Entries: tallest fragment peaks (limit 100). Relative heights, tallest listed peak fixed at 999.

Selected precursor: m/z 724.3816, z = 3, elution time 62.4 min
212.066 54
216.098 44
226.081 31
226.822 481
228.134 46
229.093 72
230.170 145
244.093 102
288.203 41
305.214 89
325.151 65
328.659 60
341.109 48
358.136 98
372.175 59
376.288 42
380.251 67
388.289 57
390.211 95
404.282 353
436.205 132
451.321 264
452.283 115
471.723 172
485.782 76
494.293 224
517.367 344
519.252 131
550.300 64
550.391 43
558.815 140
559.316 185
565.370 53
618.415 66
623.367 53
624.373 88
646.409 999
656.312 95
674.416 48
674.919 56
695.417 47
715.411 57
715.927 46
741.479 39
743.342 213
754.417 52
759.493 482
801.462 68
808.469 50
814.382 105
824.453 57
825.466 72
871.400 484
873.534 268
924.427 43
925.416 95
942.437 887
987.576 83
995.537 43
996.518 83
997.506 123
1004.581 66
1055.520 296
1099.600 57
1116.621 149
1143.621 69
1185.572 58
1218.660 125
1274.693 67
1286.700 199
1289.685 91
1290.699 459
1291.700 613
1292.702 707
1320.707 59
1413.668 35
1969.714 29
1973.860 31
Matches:
1) [+304.2071]-VLEINNEIAGASHEQSR: 99%
Modifications: a TMTpro tag on the N-terminus | Molecular formula: C85[13C]7H152N26[15N]2O32 | Precursor mass error: -3.4 ppm | Source protein: Methyl-accepting transducer domain-containing protein (B9G79_17005, A0A1Z3NCH8) | Position in protein: 402-418 | Species: Bdellovibrio bacteriovorus
Peak assignments:
m/z 216.098: internal QS
m/z 226.081: internal NE-18
m/z 228.134: internal IN
m/z 229.093: internal NN
m/z 244.093: internal NE
m/z 305.214: intact tag
m/z 328.659: y5^2+
m/z 358.136: internal NNE
m/z 372.175: y6^2+
m/z 376.288: a1
m/z 390.211: y3
m/z 404.282: b1
m/z 436.205: y8^2+
m/z 471.723: y9^2+
m/z 517.367: b2
m/z 519.252: y4
m/z 618.415: a3
m/z 646.409: b3
m/z 656.312: y5
m/z 741.479: b4-18
m/z 743.342: y6
m/z 759.493: b4
m/z 814.382: y7
m/z 871.400: y8
m/z 873.534: b5
m/z 924.427: y9-18
m/z 925.416: y9-17
m/z 942.437: y9
m/z 987.576: b6
m/z 1055.520: y10
m/z 1099.600: b7-17
m/z 1116.621: b7

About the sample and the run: This sample is of Bdellovibrio bacteriovorus HD100 origin. Sample details: strain: HD100 and K-12 MG1655; material: cell pellet; genotype: wild type; medium: Ca/HEPES buffer. Enzymatic digestion was performed using trypsin. Instrument for these spectra: Orbitrap Fusion Lumos.